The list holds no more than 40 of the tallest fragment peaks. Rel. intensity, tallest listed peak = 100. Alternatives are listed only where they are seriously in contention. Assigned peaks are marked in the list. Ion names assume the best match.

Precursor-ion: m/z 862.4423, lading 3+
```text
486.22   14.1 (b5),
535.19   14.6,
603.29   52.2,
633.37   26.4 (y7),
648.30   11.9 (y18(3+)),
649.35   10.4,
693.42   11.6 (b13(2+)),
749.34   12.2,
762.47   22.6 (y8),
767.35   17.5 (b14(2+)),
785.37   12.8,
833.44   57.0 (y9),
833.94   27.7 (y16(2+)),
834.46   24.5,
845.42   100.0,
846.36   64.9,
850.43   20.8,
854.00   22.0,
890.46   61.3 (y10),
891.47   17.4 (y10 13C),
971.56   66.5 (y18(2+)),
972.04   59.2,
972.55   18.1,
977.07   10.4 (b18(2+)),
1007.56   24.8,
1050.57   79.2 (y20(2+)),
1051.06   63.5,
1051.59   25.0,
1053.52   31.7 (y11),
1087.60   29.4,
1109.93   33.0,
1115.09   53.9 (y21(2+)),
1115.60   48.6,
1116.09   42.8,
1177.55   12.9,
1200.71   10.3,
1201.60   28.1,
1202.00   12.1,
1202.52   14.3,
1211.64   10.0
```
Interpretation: AN[Deamidated]GLESAYIRPLVFYGAEGMGLGAK 40%

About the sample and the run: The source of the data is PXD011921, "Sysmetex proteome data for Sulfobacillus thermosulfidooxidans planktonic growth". Digestion: trypsin. The instrument used was LTQ Orbitrap Elite. Fragment masses are of low resolution, good to about 0.5 m/z.